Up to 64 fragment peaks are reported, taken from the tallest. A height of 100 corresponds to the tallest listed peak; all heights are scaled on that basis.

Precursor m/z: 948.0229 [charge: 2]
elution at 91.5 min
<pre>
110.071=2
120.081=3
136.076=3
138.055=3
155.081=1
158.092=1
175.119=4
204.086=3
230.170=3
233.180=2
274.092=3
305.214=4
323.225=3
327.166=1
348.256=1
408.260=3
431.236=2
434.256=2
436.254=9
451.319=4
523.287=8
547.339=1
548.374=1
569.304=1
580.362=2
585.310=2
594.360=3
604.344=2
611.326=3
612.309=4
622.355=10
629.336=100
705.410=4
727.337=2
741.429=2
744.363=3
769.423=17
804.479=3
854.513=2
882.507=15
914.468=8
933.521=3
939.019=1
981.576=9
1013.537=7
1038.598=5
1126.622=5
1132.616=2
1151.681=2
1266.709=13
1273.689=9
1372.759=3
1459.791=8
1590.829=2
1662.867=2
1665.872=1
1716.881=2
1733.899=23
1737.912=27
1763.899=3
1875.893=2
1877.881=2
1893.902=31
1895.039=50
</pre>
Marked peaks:
- 175.119: y1 +R
- 431.236: y5
- 629.336: y7 +PT
- 744.363: y8 +D
- 914.468: y10 +GI
- 1013.537: y11 +V
- 1126.622: y12 +I
- 1273.689: y13 +F
- 1372.759: y14 +V
- 1459.791: y15 +S
- 436.254: b1 +(+304.21)-M
- 523.287: b2 +S
- 622.355: b3 +V
- 769.423: b4 +F
- 882.507: b5 +I
- 981.576: b6 +V
- 1038.598: b7 +G
- 1151.681: b8 +I
- 1266.709: b9 +D
- 158.092: y1-NH3
- 611.326: y7-H2O
- 612.309: y7-NH3
- 727.337: y8-NH3
- 604.344: b3-H2O
- 408.260: a1
- 594.360: a3
- 741.429: a4
- 854.513: a5
- 939.019: prec-H2O++
- 1895.039: prec
- 327.166: PTGA internal
- 120.081: imm. F
- 305.214: cleaved tag
Likeliest peptide: (+304.21)-MSVFIVGIDPTGAAGR
Confidence in the match: almost certain, 99%
PTMs: a TMTpro tag on the N-terminus; Chemical formula: C78[13C]7H140N20[15N]2O24S; Precursor mass error: +0.3 ppm; Share of listed intensity explained: 69%; Bond coverage: 11 of 15; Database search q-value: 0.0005; Taxon: Rattus norvegicus; Observed mass: 1894.031 Da; Residues the ladder does not order: P10-T11, G12-G15

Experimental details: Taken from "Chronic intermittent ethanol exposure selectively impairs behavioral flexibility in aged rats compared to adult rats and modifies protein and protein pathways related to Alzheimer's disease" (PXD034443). Sample from Rattus norvegicus. Sample conditions: material: hippocampus; time: aged (70 weeks old at start); tmt mix: ethanol gavage and water gavage rats; fraction: 19. Cleavage enzyme: trypsin. Instrument | Q Exactive HF.